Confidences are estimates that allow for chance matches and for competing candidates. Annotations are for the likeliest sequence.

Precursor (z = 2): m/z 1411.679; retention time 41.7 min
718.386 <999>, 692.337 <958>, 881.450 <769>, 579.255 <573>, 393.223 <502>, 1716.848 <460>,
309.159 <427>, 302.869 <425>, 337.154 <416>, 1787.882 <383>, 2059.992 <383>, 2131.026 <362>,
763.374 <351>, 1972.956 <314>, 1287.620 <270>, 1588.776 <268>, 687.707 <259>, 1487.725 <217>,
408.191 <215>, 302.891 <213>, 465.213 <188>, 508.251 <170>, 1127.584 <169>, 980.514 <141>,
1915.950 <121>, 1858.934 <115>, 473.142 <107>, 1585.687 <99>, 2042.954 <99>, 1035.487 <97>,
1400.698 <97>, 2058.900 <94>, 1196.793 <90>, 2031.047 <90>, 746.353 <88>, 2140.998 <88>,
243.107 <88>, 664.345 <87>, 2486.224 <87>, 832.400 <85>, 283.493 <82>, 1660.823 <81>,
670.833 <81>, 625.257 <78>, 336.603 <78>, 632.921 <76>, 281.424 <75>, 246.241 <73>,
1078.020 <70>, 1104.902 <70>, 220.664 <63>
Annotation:
393.223 → y3 +FAR
508.251 → y4 +D
718.386 → y6 +PL
881.450 → y7 +Y
980.514 → y8 +V
1127.584 → y9 +F
1287.620 → y10 +C(cam)
1400.698 → y11 +L
1487.725 → y12 +S
1588.776 → y13 +T
1716.848 → y15 +GA
1787.882 → y16 +A
1858.934 → y17 +A
1915.950 → y18 +G
1972.956 → y19 +G
2059.992 → y20 +S
2131.026 → y21 +A
2486.224 → y25
337.154 → b2 +(+26)-YF
408.191 → b3 +A
465.213 → b4 +G
579.255 → b5 +N
692.337 → b6 +L
763.374 → b7 +A
1035.487 → b11
2042.954 → y20-NH3
746.353 → b7-NH3
832.400 → b8-H2O
309.159 → a2
664.345 → a6
243.107 → AGN internal
Possible sequences:
1. (+26)-YFAGNLASGGAAGATSLC(cam)FVYPLDFAR: good
Modified residues: an acetaldehyde adduct on the N-terminus and carbamidomethylation on C18; Share of listed intensity explained: 81%; Backbone bonds with an ion: 21 of 26; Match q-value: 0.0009; Order taken from the database: Y1-F2, G13-A14, P22-L23, F25-R27

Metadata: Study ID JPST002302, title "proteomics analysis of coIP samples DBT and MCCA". Origin (species): Mus musculus. Digestion protease: trypsin. MS2 spectra: HCD, acquired on Q Exactive.